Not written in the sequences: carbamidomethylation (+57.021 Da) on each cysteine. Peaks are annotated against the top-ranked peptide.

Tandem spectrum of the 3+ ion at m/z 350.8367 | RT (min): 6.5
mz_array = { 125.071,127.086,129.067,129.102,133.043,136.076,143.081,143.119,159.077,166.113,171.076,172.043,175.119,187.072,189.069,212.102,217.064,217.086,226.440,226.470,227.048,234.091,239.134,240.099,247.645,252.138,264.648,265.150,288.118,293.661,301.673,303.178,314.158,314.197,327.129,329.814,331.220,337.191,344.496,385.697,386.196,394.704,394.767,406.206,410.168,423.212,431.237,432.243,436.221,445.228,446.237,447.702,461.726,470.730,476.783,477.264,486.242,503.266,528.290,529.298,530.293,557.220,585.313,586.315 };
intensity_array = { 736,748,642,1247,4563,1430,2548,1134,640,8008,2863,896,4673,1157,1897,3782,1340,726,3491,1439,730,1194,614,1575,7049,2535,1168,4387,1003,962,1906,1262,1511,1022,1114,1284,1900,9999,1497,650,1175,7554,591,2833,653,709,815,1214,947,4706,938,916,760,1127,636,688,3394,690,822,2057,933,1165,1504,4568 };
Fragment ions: imm(Y) at 136.08; y2^2 at 166.11; y1 at 175.12; a2 at 212.10; y3-NH3^2 at 239.13; b2 at 240.10; y3^2 at 247.65; y2-NH3 at 314.20; b3 at 327.13; y2 at 331.22; y6^2 at 406.21; b4-H2O at 410.17; y7^2 at 461.73; b5 at 557.22
Match: QE[Dehydrated]STEYRR, fair or QEST[Dehydrated]EYRR, speculative or QES[Dehydrated]TEYRR, speculative
The peaks do not settle the modification site.
Protein: Vimentin (VIM, P08670)
Protein positions: 314-321
Organism: Homo sapiens

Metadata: Species of origin: Homo sapiens. Placental ECM proteins extracted, trypsin digested, C18 desalted; label-free reverse-phase nanoLC (Vanquish Neo) on Orbitrap Exploris 480 with FAIMS Pro. Experimental condition: material: decellularized placental extracellular matrix. Digestion protease: trypsin. Mass spectrometer: Orbitrap Exploris 480.